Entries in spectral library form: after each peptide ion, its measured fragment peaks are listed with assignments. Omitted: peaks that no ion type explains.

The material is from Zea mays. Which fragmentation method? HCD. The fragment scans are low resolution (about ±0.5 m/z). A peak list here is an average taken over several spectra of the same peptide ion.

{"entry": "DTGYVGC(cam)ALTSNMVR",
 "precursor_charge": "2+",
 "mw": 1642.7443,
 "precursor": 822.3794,
 "mz": [136.0,175.2,189.1,199.2,217.1,256.1,274.2,405.3,409.3,419.2,437.2,438.2,508.3,519.4,536.4,606.4,607.4,707.5,708.4,891.6,892.5,1051.6,1052.6,1090.6,1091.6,1108.6,1109.6,1207.6,1208.6],
 "intensity": [42,9,4,8,8,26,15,4,20,3,15,3,4,5,5,12,3,27,7,21,8,18,6,3,4,100,40,36,16],
 "assignment": ["imm Y","y1","a2","b2-18","b2","b3-18","b3 or y2","y3","a4","b4-18","b4","b4 M+1","a5","y4","b5","y5","y5 M+1","y6","y6 M+1","y8","y8 M+1","y9","y9 M+1","y10-18","y10-17","y10","y10 M+1","y11","y11 M+1"]}
Posterior probability: 95%

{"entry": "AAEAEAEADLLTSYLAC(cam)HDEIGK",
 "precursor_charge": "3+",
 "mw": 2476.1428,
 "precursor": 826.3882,
 "mz": [136.0,143.1,187.2,204.2,272.2,300.2,343.2,472.3,561.3,697.5,698.4,754.1,810.7,858.5,859.6,868.1,894.6,903.7,929.5,930.5,968.3,1003.8,1042.6,1043.6,1103.8,1205.6,1206.7,1292.7,1293.7,1393.7,1394.8,1506.8,1507.8],
 "intensity": [18,91,21,32,100,22,24,28,20,34,38,31,27,59,21,23,24,49,76,27,41,48,59,26,30,32,17,84,30,99,57,39,21],
 "assignment": ["imm Y","b2","y2-17","y2","b3","y3-17","b4","b5","y5","y12^2","y6","y13^2","y14^2 or b16^2","y7","y7 M+1","y15^2","y16-18^2","y16^2","y8","y8 M+1","y17^2","y18^2","y9","y9 M+1","y20^2","y10","y10 M+1","y11","y11 M+1","y12","y12 M+1","y13","y13 M+1"]}
Posterior probability: 99%

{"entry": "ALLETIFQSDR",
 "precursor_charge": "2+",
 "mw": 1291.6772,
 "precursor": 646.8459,
 "mz": [185.1,298.1,505.2,510.2,528.3,652.3,653.2,760.4,765.4,766.3,866.4,867.4,977.4,995.4,996.4,1091.5,1108.5,1109.5],
 "intensity": [81,27,29,11,9,100,31,7,44,16,99,45,19,89,48,6,54,34],
 "assignment": ["b2","b3","y4","b5-18","b5","y5","y5 M+1","a7","y6","y6 M+1","y7","y7 M+1","y8-18","y8","y8 M+1","y9-17","y9","y9 M+1"]}
Posterior probability: 99%

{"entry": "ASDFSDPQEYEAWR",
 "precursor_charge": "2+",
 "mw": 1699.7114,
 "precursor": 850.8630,
 "mz": [141.1,175.1,256.1,274.1,361.3,393.2,421.2,432.3,490.3,539.9,561.4,562.4,597.4,605.4,623.3,724.5,725.5,853.5,854.5,964.5,981.5,982.5,1060.6,1078.6,1079.6,1193.7,1194.6,1280.6,1281.7],
 "intensity": [3,10,15,21,6,11,4,10,3,13,8,3,3,4,3,15,8,12,5,4,7,3,4,100,54,13,7,17,14],
 "assignment": ["b2-18","y1","b3-18","b3","y2","a4","b4","y3","b5-18","y8^2","y4","y4 M+1","y9^2","b6-18","b6","y5","y5 M+1","y6","y6 M+1","y7-17","y7","y7 M+1","y8-18","y8","y8 M+1","y9","y9 M+1","y10","y10 M+1"]}
Posterior probability: 99%

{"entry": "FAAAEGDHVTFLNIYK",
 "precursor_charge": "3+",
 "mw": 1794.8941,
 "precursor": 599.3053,
 "mz": [136.1,147.2,191.1,219.1,290.2,292.2,310.3,423.3,520.4,537.5,568.0,650.4,654.0,709.6,718.6,754.1,780.6,789.6,797.6,825.2,898.6,899.6,997.6,998.7,1134.8],
 "intensity": [63,25,100,63,15,14,67,15,9,15,19,10,23,15,17,37,11,67,15,41,53,19,25,10,10],
 "assignment": ["imm Y","y1","a2","b2","b3","y2-18","y2","y3","y4-17","y4","y9^2","y5","y11^2","y12-18^2","y12^2","y13^2","y14-18^2 or y6-17","y14^2","y6","y15^2","y7","y7 M+1","y8","y8 M+1","y9"]}
Posterior probability: 99%